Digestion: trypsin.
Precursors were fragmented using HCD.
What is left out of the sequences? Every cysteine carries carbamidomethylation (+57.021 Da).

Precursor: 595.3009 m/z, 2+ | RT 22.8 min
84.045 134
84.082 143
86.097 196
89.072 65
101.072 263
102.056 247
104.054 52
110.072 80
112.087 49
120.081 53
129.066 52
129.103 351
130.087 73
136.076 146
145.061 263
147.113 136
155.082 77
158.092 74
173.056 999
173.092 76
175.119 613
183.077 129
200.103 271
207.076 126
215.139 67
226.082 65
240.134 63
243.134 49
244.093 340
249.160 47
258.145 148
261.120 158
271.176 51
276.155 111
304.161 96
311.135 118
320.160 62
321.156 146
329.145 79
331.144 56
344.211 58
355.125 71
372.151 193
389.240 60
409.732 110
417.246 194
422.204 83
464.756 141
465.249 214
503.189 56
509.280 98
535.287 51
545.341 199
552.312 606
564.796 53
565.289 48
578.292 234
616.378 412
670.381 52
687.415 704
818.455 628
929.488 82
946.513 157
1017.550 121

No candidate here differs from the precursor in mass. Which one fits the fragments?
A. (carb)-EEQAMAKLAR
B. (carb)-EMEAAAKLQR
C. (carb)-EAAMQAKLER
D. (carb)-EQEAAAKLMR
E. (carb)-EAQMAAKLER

Answer: E
b and y ions matched: 4 for A, 4 for B, 10 for C, 4 for D and 16 for E.

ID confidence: near certain
Ion assignments: 175.119 -> y1, 304.161 -> y2, 417.246 -> y3, 545.341 -> y4, 616.378 -> y5, 687.415 -> y6, 344.211 -> y6 2+, 818.455 -> y7, 409.732 -> y7 2+, 946.513 -> y8, 1017.550 -> y9, 509.280 -> y9 2+, 173.056 -> b1, 244.093 -> b2, 372.151 -> b3, 503.189 -> b4, 158.092 -> y1-NH3, 670.381 -> y6-NH3, 929.488 -> y8-NH3, 464.756 -> y8-H2O 2+, 465.249 -> y8-NH3 2+, 226.082 -> b2-H2O, 355.125 -> b3-NH3, 145.061 -> a1, 200.103 -> internal AQ, 215.139 -> internal LE-CO, 243.134 -> internal LE, 271.176 -> internal AAK, 331.144 -> internal AQM, 84.045 -> E-H2O immonium, 84.082 -> K-NH3 immonium, 86.097 -> L/I immonium, 101.072 -> Q immonium, 102.056 -> E immonium, 104.054 -> M immonium, 112.087 -> R-NH3 immonium